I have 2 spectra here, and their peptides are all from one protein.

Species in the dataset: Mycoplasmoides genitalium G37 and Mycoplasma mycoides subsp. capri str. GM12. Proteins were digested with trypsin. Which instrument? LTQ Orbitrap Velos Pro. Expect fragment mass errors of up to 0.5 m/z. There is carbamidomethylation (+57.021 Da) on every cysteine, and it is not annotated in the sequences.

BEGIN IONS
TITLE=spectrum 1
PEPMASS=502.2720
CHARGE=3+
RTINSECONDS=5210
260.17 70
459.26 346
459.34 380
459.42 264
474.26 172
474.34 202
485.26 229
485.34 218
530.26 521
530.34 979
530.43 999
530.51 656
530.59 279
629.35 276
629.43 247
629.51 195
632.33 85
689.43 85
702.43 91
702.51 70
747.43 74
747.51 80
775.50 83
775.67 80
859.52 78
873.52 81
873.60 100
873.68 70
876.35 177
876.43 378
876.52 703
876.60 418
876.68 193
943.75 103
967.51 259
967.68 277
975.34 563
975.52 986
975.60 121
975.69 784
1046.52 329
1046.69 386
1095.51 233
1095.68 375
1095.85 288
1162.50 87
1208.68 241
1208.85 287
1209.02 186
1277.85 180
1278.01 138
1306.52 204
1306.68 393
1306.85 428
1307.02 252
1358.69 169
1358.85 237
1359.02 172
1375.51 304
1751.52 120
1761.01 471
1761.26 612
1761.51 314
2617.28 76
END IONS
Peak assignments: {"260.17": "y2 +LK", "459.34": "y4 +AQ", "530.43": "y5 +A", "629.35": "y6 +V", "873.60": "y8 +DE", "1306.85": "y12", "632.33": "b6", "747.51": "b7 +D", "876.52": "b8 +E", "975.52": "b9 +V", "1046.69": "b10 +A", "1358.85": "b13 +AQL", "859.52": "b8-NH3"}
Likeliest peptide: VVTNFADEVAAQLK
Assignment confidence: very strong, 99%
Other contenders: none found

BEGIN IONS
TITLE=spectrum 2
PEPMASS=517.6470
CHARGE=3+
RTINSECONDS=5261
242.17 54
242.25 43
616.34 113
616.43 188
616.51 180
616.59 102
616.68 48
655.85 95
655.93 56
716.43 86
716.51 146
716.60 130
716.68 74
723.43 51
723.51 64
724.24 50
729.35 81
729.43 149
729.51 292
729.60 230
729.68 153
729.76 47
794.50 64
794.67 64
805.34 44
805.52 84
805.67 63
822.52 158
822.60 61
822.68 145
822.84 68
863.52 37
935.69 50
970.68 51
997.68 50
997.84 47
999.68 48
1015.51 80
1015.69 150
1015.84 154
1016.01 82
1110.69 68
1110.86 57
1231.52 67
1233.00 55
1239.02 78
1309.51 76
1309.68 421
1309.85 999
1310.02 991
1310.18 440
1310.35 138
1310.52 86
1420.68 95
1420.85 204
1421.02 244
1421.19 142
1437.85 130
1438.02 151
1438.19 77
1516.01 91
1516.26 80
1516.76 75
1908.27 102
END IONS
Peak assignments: {"616.43": "y5", "729.51": "y6 +L", "1110.69": "y10", "1239.02": "y11 +K", "1309.85": "y12 +A", "655.85": "y12++", "1438.02": "y13 +Q", "242.17": "b2 +LQ", "723.51": "b7", "822.52": "b8 +V", "935.69": "b9 +L", "1420.85": "y13-NH3", "805.52": "b8-NH3"}
Likeliest peptide: LQAKPANVLENILK
Assignment confidence: very strong, 99%
Other contenders: none found

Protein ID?
Elongation factor Ts (tsf, P61335, Mycoplasma mycoides).

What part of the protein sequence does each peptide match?
LQAKPANVLENILK (218-231), VVTNFADEVAAQLK (282-295).

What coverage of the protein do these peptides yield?
Together they cover 28 out of 295 residues (9%).